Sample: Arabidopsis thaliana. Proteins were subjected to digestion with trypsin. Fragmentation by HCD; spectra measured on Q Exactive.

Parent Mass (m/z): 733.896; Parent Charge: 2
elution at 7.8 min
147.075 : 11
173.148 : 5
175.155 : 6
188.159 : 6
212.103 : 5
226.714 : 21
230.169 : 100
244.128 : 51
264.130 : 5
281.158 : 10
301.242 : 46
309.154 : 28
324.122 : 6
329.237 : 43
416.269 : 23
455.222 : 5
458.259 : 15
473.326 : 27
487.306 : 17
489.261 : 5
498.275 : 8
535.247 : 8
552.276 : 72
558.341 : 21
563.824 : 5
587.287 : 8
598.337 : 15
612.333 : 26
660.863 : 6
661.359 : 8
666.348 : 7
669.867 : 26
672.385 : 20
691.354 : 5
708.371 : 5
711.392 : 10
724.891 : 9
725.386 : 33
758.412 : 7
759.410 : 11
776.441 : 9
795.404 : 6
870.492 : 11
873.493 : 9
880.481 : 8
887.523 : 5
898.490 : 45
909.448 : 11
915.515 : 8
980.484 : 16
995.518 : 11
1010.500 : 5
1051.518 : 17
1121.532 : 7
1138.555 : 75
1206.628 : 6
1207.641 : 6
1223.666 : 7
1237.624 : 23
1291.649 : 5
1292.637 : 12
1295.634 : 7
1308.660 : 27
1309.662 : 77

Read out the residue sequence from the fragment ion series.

The precursor has m/z 733.896 and charge 2+, which gives a neutral mass of 1465.777 Da.

We read the y series from the C-terminus, starting from water plus a proton (19.018):
y1 147.075: +128.057 = Q
y2 244.128: +97.053 = P
y4 455.222: +211.094 = possibly N + P
y5 552.276: +97.054 = P
y6 708.371: +156.095 = R
y7 795.404: +87.033 = S
y8 909.448: +114.044 = N
y9 980.484: +71.036 = A
y10 1051.518: +71.034 = A
y11 1138.555: +87.037 = S
From the last y ion to the intact peptide (MH+): 328.23 = V with the terminal +229.16

b ions read from the N-terminal end; the starting point is a proton (1.007):
b1 329.237: +328.230 = V with the terminal +229.16
b2 416.269: +87.032 = S
b3 487.306: +71.037 = A
b4 558.341: +71.035 = A
b5 672.385: +114.044 = N
b6 759.410: +87.025 = S
b7 915.515: +156.105 = R
b? 1223.666: +308.151 = unidentified residues
MH+ - H2O - last b ion: 225.11 = possibly P + Q

The steps fix [+229.1629]-VSAANSRP[gap 211.094]PQ, where a mass stands for residues that they leave open.

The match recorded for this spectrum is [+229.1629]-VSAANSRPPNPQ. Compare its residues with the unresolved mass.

211.094 Da is PN, whose residues add up to 211.096.
Total: 1465.784 Da calculated, 1465.777 Da from the precursor.

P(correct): 99%
Fragment matches:
* 147.08 = y1
* 212.10 = internal PN
* 230.17 = cleaved tag
* 244.13 = y2
* 301.24 = a1
* 309.15 = internal PPN
* 329.24 = b1
* 416.27 = b2
* 455.22 = y4
* 458.26 = b7++
* 487.31 = b3
* 498.28 = b8-NH3++
* 535.25 = y5-NH3
* 552.28 = y5
* 558.34 = b4
* 612.33 = b10++
* 660.86 = b11++
* 661.36 = b11++ M+1
* 672.39 = b5
* 691.35 = y6-NH3
* 708.37 = y6
* 724.89 = precursor-H2O++
* 725.39 = precursor-NH3++
* 759.41 = b6
* 795.40 = y7
* 887.52 = a7
* 898.49 = b7-NH3
* 909.45 = y8
* 915.52 = b7
* 980.48 = y9
* 1051.52 = y10
* 1121.53 = y11-NH3
* 1138.56 = y11
* 1206.63 = b10-NH3
* 1207.64 = b10-NH3 M+1
* 1223.67 = b10